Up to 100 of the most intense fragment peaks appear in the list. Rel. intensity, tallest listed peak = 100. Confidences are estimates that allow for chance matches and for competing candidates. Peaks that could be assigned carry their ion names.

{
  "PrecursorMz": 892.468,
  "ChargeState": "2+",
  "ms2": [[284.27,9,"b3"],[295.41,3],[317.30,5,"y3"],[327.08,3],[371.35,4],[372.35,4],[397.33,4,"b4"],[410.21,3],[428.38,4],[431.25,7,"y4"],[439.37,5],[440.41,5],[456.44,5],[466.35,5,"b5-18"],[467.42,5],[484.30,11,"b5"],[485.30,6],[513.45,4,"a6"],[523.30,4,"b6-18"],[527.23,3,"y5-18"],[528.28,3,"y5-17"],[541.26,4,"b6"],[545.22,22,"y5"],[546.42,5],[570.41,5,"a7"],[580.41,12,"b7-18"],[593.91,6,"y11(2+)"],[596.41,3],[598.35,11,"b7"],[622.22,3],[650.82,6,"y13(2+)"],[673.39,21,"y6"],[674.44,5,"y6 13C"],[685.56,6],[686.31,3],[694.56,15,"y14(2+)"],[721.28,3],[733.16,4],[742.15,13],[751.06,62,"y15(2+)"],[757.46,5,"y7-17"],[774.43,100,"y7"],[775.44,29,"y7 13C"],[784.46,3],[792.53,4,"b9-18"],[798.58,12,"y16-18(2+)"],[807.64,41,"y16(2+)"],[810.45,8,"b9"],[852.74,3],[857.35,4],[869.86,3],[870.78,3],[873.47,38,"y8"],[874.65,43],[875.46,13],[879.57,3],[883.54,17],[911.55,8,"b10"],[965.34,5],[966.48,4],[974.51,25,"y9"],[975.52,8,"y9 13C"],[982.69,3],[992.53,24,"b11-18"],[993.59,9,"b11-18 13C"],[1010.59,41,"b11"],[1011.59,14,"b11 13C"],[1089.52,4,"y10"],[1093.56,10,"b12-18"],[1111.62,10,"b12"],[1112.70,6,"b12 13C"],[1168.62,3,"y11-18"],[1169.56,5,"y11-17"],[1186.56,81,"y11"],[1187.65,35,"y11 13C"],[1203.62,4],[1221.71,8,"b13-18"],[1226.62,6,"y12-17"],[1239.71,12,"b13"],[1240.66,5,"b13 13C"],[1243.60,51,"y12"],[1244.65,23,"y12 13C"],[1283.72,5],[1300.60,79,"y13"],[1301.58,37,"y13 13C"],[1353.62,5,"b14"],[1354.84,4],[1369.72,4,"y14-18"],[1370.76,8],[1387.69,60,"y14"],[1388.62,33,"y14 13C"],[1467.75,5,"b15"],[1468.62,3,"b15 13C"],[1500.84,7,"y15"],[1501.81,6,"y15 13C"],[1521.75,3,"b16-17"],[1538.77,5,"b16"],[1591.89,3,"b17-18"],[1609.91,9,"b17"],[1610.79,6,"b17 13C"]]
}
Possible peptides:
- GIILSGGPDTVTQNNAAR (99%)
Formula: C74H126N24O27 | Bonds covered: 16 of 17 | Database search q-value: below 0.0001 | Observed mass: 1782.921 Da | Order not fixed by the main ion series: G1-I2

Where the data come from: The study's record names Bathymodiolus thermophilus and Bathymodiolus azoricus. Sample details: material: gill tissue. Digestion protease: trypsin. Expect fragment mass errors of up to 0.5 m/z.